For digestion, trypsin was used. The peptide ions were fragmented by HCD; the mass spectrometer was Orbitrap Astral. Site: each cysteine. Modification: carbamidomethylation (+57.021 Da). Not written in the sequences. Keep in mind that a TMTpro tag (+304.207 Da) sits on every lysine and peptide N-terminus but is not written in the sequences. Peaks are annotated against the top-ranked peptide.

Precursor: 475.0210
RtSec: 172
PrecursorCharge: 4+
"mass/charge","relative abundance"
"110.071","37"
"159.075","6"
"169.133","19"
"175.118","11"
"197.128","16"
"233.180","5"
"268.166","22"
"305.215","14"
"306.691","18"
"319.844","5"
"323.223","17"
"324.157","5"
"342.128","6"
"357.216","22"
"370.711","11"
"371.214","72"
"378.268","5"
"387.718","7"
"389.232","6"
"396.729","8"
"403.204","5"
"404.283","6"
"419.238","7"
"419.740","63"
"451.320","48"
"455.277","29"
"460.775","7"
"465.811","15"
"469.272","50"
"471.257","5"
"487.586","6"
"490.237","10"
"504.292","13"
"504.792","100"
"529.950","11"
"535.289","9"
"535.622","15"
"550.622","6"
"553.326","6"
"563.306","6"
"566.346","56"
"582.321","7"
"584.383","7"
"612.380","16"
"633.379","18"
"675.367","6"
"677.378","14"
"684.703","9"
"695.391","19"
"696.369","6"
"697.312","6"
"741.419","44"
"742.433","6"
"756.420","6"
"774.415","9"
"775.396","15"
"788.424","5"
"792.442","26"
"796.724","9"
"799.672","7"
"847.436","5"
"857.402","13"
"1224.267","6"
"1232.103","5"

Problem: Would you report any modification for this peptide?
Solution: No, none.

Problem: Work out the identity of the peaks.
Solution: 451.320 [y1 +K], 566.346 [y2 +D], 695.391 [y3 +E], 792.442 [y4 +P], 396.729 [y4(2+)], 404.283 [b1 +V], 612.380 [b3 +AH], 306.691 [b3(2+)], 741.419 [b4 +E], 371.214 [b4(2+)], 419.740 [b5(2+) +P], 469.272 [b6(2+) +V], 504.792 [b7(2+) +A], 553.326 [b8(2+) +P], 677.378 [y3-H2O], 387.718 [y4-H2O(2+)], 584.383 [a3], 169.133 [internal PV-CO], 197.128 [internal PV], 268.166 [internal PVA], 324.157 [internal PPE], 342.128 [internal PED], 110.071 [Imm-H], 305.215 [whole tag]

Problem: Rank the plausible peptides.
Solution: VAHEPVAPPEDK
Estimated confidence: almost certain

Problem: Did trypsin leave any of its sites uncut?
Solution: Missed cleavages: none.

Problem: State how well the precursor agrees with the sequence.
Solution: Calculated m/z: 475.0223; error: -2.8 ppm.

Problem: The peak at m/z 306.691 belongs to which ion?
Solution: The peak at m/z 306.691 belongs to b3(2+), i.e. the first 3 residues (VAH), charge 2+.

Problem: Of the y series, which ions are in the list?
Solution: y1, y2, y3 and y4.